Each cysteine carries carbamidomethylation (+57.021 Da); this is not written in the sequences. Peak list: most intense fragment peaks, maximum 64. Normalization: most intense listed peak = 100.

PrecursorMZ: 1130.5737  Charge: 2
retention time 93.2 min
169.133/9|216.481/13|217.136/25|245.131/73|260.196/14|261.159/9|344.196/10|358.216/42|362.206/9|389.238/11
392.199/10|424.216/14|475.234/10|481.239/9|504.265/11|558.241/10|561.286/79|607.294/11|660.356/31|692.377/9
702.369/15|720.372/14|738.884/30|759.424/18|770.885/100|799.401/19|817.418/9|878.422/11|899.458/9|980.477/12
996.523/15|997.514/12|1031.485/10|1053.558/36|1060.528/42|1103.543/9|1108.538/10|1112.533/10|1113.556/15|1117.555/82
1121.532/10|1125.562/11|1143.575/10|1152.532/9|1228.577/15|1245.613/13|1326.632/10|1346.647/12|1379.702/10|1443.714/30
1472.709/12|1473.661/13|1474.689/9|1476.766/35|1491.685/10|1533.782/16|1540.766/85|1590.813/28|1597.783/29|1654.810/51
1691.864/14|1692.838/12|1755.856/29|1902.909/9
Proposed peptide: IMLFTGGPPTQGPGM[+15.9949]VVGDELK (prob. 99%)
Chemical formula: C100H162N24O31S2 | Precursor error: +2.2 ppm | Share of listed intensity explained: 83% | Bonds covered: 17 of 21 | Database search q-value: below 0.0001 | Precursor neutral mass: 2259.133 Da
Peak identities: a2 (217.136) | b2 (245.131) | y2 (260.196) | int LF (261.159) | int LFT-H2O (344.196) | b3 (358.216) | int LFT (362.206) | y3 (389.238) | int MLF (392.199) | int PPTQ (424.216) | int PPTQG (481.239) | y4 (504.265) | y5 (561.286) | y6 (660.356) | a7 (692.377) | b7-H2O (702.369) | b7 (720.372) | y15-CH4SO++ (738.884) | y7 (759.424) | y15++ (770.885) | y16++ (799.401) | b8 (817.418) | y18++ (878.422) | b10-H2O (997.514) | y11-CH4SO (1053.558) | y10 (1060.528) | y11 (1117.555) | b11-H2O (1125.562) | b11 (1143.575) | y12-NH3 (1228.577) | y12 (1245.613) | y13 (1346.647) | y14 (1443.714) | y15-CH4SO (1476.766) | y16-CH4SO (1533.782) | y15 (1540.766) | y17-CH4SO (1590.813) | y16 (1597.783) | y17 (1654.810) | y18-CH4SO (1691.864) | y18 (1755.856) | y19 (1902.909)

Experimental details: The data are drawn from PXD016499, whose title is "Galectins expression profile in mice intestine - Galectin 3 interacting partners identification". The sample was obtained from Mus musculus. Sample conditions: strain: C57BL/6; material: jejunum enterocytes. Enzymatic digestion was performed using trypsin. The fragments were produced by HCD.